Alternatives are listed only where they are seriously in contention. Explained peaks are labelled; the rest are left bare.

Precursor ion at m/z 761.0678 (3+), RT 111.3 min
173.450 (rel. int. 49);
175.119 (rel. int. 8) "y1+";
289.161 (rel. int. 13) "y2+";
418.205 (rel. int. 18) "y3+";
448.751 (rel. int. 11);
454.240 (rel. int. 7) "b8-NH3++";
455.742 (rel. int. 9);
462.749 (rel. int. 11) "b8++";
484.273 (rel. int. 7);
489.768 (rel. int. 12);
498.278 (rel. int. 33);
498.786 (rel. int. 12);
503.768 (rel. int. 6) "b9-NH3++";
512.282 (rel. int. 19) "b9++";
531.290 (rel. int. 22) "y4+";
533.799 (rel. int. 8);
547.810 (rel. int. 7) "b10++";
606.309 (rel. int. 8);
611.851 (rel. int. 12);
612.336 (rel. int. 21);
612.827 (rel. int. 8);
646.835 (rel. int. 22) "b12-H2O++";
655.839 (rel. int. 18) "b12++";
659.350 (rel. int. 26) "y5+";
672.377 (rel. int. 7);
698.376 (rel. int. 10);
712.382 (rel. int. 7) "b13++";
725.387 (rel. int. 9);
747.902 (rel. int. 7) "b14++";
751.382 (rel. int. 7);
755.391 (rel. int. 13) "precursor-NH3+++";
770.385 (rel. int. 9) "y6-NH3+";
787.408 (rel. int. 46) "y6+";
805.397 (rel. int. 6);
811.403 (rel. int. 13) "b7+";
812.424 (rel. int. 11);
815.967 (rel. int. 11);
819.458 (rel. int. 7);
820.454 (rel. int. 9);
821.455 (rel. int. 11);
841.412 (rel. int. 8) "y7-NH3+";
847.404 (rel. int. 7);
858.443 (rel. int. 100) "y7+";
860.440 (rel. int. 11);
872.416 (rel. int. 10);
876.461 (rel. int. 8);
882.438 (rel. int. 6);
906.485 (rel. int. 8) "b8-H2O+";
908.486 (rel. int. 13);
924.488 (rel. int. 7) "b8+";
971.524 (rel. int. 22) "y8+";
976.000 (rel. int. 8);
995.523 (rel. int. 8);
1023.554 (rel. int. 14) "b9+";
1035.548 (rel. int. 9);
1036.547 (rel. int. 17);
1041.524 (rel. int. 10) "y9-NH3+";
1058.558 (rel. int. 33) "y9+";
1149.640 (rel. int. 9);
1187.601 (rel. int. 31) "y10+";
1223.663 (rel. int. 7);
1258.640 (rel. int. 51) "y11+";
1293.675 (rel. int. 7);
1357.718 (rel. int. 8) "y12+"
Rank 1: RPDKDAQLVAESIAQQLENR
Reliability: 99%
Chemical formula: C95H161N31O34
Explained intensity: 59%
Backbone bonds with an ion: 13 of 19
Organism: [Clostridium] asparagiforme
Residues whose order the peaks leave open: R1-Q7

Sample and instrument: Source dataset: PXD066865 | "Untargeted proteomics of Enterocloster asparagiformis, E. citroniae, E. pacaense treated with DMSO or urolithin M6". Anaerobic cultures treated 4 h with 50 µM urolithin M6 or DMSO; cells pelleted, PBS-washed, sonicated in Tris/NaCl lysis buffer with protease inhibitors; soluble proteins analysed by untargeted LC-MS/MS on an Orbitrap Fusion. Experimental condition: material: cell lysate; treatment: vehicle (DMSO); time: 4 h. Protein cleavage by trypsin. Instrument: Orbitrap Fusion.